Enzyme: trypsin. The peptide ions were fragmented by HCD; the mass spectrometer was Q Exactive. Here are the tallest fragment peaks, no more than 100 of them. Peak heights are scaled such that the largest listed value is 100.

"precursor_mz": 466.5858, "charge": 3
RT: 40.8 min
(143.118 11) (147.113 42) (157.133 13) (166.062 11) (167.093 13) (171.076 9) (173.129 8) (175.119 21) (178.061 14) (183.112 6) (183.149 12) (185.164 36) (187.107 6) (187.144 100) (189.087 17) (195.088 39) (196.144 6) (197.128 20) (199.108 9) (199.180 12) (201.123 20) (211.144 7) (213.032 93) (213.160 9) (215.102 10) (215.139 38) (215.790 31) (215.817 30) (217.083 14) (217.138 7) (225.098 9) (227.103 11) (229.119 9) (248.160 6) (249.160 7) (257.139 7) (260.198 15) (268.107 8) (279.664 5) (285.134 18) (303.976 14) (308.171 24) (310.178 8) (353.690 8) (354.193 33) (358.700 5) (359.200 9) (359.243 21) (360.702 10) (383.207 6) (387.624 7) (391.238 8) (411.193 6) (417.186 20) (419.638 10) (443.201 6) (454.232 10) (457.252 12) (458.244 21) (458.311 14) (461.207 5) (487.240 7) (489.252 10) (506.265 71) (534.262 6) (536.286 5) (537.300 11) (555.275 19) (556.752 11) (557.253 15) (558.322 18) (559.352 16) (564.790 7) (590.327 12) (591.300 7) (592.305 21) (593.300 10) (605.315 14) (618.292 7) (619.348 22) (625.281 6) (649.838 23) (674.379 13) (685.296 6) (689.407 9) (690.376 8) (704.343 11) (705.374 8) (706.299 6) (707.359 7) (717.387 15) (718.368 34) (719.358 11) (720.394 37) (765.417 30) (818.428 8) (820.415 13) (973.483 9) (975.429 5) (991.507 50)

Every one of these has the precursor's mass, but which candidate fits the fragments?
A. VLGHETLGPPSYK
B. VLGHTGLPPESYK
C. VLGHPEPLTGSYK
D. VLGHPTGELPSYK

C. A count of matched b and y ions gives 9 for A, 8 for B, 12 for C and 8 for D.

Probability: 99%
Peak annotations:
991.507	y9
147.113	y1
185.164	a2
765.417	y7
308.171	b6-18(2+)
649.838	y12(2+)
555.275	y5
593.300	y11(2+)
454.232	y4
199.108	y3(2+)
973.483	y9-18
213.160	b2
310.178	y2
564.790	y10(2+)
383.207	y7(2+)